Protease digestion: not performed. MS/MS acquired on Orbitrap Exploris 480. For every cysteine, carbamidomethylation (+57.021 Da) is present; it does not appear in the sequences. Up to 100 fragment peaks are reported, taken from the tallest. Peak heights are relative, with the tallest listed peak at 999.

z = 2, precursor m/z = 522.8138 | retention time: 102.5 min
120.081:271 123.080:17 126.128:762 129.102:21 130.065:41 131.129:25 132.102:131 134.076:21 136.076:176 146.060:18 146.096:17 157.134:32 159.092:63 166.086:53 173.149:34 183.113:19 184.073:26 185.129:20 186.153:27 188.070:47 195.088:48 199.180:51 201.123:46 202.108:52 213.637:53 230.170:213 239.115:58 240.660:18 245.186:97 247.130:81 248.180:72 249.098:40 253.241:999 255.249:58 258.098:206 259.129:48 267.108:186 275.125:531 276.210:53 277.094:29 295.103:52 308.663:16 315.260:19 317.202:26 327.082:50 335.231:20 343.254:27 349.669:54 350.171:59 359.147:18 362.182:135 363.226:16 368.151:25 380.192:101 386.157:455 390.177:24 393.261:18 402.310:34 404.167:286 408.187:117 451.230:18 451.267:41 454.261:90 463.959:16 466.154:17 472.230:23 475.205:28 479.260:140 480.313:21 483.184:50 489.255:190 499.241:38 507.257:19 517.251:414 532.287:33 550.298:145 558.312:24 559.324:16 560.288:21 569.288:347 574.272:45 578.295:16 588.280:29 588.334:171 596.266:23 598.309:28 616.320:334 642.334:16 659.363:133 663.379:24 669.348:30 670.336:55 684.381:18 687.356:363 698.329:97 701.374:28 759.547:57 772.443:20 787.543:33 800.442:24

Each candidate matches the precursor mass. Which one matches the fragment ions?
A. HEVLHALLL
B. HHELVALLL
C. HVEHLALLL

HHELVALLL, candidate B. The b and y ions that match come to 8 for A, 10 for B and 6 for C.

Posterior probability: 0.99
Peak assignments: 275.125 (b2+), 386.157 (b3-H2O+), 517.251 (b4+), 687.356 (b6+), 616.320 (b5+), 404.167 (b3+), 489.255 (a4+), 479.260 (HELV internal), 362.182 (HEL-H2O internal), 659.363 (a6+), 132.102 (y1+), 380.192 (HEL internal), 245.186 (y2+), 247.130 (a2+), 259.129 (b4++), 499.241 (b4-H2O+), 669.348 (b6-H2O+), 598.309 (b5-H2O+), 800.442 (b7+), 772.443 (a7+), 308.663 (b5++)